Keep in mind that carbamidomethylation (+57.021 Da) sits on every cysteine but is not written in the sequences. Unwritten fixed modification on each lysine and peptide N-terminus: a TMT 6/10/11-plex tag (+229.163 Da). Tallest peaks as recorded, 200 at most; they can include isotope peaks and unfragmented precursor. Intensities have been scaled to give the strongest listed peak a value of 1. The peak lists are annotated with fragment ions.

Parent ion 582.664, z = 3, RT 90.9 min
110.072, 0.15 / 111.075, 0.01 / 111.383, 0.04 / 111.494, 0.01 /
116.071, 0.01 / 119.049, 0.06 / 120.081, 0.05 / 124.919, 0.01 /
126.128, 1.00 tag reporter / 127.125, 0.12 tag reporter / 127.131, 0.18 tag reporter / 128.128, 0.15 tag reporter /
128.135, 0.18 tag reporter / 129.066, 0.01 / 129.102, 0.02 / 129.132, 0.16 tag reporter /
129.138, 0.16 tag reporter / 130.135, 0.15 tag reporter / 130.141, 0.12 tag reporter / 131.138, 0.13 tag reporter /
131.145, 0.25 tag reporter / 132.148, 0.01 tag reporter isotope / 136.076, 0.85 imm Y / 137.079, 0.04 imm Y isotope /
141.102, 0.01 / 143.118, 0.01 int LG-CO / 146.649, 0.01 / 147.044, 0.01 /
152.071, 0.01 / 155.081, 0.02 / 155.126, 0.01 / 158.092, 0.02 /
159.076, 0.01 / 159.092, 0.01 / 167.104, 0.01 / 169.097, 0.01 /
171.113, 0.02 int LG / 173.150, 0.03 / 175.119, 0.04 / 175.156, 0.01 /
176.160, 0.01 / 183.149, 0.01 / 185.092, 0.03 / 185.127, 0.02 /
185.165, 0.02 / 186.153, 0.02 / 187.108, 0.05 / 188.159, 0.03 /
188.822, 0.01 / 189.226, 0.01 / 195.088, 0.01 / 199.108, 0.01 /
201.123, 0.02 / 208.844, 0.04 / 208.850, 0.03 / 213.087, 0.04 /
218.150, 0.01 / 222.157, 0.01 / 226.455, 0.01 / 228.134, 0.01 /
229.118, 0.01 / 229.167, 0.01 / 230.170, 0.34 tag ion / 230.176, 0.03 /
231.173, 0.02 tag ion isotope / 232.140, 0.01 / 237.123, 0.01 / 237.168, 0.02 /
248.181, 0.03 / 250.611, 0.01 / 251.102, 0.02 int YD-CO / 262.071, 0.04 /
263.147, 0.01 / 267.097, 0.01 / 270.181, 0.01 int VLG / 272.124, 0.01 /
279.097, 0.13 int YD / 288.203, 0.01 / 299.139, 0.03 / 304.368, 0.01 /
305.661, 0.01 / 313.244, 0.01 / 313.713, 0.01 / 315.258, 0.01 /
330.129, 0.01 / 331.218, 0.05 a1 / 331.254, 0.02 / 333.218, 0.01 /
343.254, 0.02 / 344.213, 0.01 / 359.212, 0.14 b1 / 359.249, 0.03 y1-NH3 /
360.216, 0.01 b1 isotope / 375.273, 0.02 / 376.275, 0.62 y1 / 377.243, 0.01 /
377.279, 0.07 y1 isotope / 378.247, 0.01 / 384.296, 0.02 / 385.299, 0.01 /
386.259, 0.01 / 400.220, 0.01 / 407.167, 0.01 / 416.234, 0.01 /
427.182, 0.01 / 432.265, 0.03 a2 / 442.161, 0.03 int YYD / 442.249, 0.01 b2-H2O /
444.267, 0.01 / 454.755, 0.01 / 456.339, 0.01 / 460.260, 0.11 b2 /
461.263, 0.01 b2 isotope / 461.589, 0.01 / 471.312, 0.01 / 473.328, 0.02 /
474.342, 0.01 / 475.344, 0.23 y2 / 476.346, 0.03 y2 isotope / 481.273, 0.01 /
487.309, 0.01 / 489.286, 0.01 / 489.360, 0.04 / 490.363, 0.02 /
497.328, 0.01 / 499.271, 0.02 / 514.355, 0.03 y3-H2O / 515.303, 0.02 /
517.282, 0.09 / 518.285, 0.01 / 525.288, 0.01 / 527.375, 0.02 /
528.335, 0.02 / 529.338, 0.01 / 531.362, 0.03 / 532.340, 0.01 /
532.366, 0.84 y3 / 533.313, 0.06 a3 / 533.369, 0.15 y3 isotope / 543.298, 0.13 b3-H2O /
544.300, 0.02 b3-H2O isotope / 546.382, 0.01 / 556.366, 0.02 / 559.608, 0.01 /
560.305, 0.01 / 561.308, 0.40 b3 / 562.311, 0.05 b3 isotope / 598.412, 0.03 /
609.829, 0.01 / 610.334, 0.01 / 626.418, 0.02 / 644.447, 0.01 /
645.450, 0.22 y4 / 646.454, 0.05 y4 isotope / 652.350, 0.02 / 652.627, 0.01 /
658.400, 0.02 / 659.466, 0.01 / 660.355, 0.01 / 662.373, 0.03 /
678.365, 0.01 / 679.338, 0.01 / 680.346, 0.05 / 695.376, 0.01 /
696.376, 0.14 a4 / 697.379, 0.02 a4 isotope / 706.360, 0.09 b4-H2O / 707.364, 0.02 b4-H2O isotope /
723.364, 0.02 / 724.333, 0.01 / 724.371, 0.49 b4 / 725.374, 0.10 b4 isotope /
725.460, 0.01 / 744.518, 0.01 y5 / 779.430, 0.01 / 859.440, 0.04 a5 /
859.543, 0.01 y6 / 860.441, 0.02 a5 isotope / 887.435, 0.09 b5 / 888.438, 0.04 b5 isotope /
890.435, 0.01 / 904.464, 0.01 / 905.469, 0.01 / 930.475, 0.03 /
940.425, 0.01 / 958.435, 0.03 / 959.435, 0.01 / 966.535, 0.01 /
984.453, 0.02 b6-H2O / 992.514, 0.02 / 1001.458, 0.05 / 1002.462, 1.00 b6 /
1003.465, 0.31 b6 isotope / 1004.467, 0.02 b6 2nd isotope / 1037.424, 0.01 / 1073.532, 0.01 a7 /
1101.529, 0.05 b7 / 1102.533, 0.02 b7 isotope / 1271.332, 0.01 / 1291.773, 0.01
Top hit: ETTYYDVLGVK
Posterior probability: 99%
Not ruled out: none found
Intensity explained: 81%
Cleavages seen: 10 of 10
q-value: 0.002
Protein: DnaJ homolog subfamily A member 1 (DNAJA1, P31689)
Measured neutral mass: 1744.970 Da
Order not fixed by the main ion series: none

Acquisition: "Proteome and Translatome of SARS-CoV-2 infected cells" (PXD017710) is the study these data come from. Taxon: Homo sapiens. Sample details: run type: fraction series; material: cells; fraction: 4. Proteins were proteolysed with trypsin. Fragmentation by HCD; spectra measured on Q Exactive HF.